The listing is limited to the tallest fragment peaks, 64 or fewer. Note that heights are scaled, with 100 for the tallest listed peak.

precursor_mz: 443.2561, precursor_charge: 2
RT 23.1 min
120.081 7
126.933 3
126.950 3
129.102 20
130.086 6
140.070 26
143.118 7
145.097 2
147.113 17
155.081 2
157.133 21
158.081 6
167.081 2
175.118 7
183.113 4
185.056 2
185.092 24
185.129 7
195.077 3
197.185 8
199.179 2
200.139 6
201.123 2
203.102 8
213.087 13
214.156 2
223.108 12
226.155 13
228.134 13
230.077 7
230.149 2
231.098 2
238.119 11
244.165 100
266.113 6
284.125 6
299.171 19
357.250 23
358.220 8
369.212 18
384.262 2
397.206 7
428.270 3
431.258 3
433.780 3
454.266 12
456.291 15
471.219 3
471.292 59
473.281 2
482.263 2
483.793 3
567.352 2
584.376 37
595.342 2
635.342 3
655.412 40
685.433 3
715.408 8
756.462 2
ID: ETAINLPK, probability 99%
Calculated monoisotopic mass: 884.4967 Da | Matched intensity: 66% | Bonds covered: 7 of 7 | Measured neutral mass: 884.498 Da | Order taken from the database: none
Interpreted peaks: 129.102 [y1-H2O+]; 130.086 [y1-NH3+]; 147.113 [y1+]; 157.133 [AI-CO internal]; 185.129 [AI internal]; 200.139 [IN-CO internal]; 203.102 [a2+]; 213.087 [b2-H2O+]; 226.155 [y2-H2O+]; 228.134 [IN internal]; 231.098 [b2+]; 244.165 [y2+]; 284.125 [b3-H2O+]; 299.171 [AIN internal]; 357.250 [y3+]; 397.206 [b4-H2O+]; 454.266 [y4-NH3+]; 471.292 [y4+]; 567.352 [y5-NH3+]; 584.376 [y5+]; 655.412 [y6+]; 756.462 [y7+]

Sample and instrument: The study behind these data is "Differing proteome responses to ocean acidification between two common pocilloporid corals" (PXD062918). Sample from Stylophora pistillata. Conditions of this sample: material: whole body tissue; treatment: seawater pCO2 ~940 ppm; time: 62 days; medium: seawater at 28 C; method: Q Exactive HF, label-free. The digestion used trypsin. Fragmentation used: HCD.